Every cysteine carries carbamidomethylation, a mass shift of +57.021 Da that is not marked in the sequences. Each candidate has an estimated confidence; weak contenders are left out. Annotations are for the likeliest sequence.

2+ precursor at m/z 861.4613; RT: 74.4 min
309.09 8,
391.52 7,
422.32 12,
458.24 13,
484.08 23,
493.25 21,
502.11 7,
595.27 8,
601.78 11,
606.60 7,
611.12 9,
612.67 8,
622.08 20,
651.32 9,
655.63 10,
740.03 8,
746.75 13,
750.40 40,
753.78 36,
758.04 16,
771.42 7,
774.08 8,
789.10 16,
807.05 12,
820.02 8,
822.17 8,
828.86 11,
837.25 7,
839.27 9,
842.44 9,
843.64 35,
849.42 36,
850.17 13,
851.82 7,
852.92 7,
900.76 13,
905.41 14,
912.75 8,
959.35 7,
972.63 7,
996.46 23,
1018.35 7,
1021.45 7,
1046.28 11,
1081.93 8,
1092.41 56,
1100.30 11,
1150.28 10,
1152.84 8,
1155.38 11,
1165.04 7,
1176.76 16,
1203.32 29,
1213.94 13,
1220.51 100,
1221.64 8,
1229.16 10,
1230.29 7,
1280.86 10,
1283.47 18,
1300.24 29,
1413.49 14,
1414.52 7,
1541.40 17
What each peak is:
y2 +QR(+6.02)	309.09
y3 +L	422.32
y4 +A	493.25
y5 +E	622.08
y6 +Q	750.40
y7 +V	849.42
y9 +NE	1092.41
y10 +Q	1220.51
b5	502.11
b10	1100.30
b13 +EAL	1413.49
b14 +Q	1541.40
y10-H2O(2+)	601.78
y11-H2O(2+)	651.32
b5-H2O	484.08
b12-NH3	1283.47
y10 13C	1221.64
b13 13C	1414.52
Possible peptides:
#1 TLSTVQNEVQEALQR(+6.02) (confident, 99%)
Mods: a heavy SILAC label on R15; Theoretical neutral mass: 1720.9051 Da; Precursor mass error: +1.7 ppm; Source protein: Nucleoprotein TPR (Tpr, F6ZDS4)

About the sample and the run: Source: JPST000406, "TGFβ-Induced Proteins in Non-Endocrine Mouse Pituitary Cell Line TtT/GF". Material from Mus musculus was analysed. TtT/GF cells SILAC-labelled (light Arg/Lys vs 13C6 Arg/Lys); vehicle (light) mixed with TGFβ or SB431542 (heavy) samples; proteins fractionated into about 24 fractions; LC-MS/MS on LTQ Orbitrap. The sample: strain: TtT/GF; material: cultured cells; silac mix: vehicle (light) and TGFβ (heavy); fraction: fraction 4. Protease: trypsin. The peptides were measured on LTQ Orbitrap. Fragment masses are of low resolution, good to about 0.5 m/z.